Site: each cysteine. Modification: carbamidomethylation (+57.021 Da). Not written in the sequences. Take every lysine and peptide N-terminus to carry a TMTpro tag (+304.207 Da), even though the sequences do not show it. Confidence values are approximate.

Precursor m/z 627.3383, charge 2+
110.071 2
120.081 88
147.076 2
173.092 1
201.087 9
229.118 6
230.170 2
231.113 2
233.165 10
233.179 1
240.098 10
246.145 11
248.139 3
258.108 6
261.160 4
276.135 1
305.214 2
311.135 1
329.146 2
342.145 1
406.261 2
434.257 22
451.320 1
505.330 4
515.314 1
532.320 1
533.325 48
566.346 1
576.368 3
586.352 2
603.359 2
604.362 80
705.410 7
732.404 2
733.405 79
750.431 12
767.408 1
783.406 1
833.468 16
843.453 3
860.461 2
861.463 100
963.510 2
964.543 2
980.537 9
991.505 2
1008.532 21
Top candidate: EVAEQFLN (prob. 0.99)
PTMs: only the fixed ones
Formula: C50[13C]7H89N11[15N]2O18
Monoisotopic mass: 1252.6624 Da
Precursor mass error: -0.3 ppm
Explained intensity: 93%
Cleavages seen: 6 of 7
From protein: Cytochrome b-c1 complex subunit 2, mitochondrial (Uqcrc2, P32551)
Species: Rattus norvegicus
Cleavage: one end was not made by the enzyme
Residues the ladder does not order: L7-N8
Ions assigned:
imm(F): 120.081
internal AE-28: 173.092
internal AE: 201.087
y(2)-17: 229.118
internal FL-28: 233.165
internal EQ-18: 240.098
y(2): 246.145
internal QF-28: 248.139
internal EQ: 258.108
internal FL: 261.160
internal QF: 276.135
tag ion: 305.214
internal AEQ-18: 311.135
internal AEQ: 329.146
a(1): 406.261
b(1): 434.257
a(2): 505.330
b(2)-18: 515.314
b(2): 533.325
a(3): 576.368
b(3)-18: 586.352
b(3): 604.362
a(4): 705.410
b(4): 733.405
a(5): 833.468
b(5)-18: 843.453
b(5): 861.463
a(6): 980.537
b(6)-17: 991.505
b(6): 1008.532

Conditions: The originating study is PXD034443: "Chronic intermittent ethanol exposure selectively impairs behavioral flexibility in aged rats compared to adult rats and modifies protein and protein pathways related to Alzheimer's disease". The sample material stems from Rattus norvegicus. Recorded for this sample: material: hippocampus; time: aged (70 weeks old at start); tmt mix: ethanol gavage and water gavage rats; fraction: 16. For digestion, trypsin was used. Instrument of acquisition: Q Exactive HF.